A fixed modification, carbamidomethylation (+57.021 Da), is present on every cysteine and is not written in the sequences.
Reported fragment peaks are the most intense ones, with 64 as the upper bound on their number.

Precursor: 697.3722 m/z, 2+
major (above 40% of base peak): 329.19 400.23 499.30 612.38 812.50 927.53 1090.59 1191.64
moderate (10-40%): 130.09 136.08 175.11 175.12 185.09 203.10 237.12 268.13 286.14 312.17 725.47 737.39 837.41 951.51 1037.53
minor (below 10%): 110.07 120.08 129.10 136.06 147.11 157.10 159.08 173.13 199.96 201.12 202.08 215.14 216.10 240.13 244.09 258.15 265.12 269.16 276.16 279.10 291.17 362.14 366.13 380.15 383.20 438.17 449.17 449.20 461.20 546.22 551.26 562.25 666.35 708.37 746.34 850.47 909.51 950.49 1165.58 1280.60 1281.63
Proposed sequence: TTTYDSLIVAPGR
Confidence in the match: 0.99
Chemical formula: C61H100N16O21; Precursor error: +3.6 ppm; Share of listed intensity explained: 77%; Bonds covered: 10 of 12; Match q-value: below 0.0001; Precursor neutral mass: 1392.730 Da
Interpreted peaks: 175.12: y1, 329.19: y3, 400.23: y4, 499.30: y5, 612.38: y6, 725.47: y7, 812.50: y8, 927.53: y9, 1090.59: y10, 1191.64: y11, 203.10: b2, 312.17: y3-17, 383.20: y4-17, 909.51: y9-18, 185.09: b2-18, 286.14: b3-18, 449.20: b4-18, 175.11: a2, 276.16: a3, 237.12: int TY-28, 265.12: int TY, 279.10: int YD, 362.14: int TYD-18, 366.13: int YDS, 380.15: int TYD, 136.08: imm(Y)
Likely interfering peptide: ISNETLANYIEK/2 at m/z 697.86, with 147.11: y1, 201.12: b2, 666.35: y5, 737.39: y6, 850.47: y7, 951.51: y8, 1281.63: y11

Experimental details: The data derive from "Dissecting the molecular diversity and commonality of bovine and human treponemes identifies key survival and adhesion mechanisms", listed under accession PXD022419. Sample conditions: organism: Treponema phagedenis; material: cell pellet. Peptides were generated by digestion with trypsin. The peptides were measured on Q Exactive.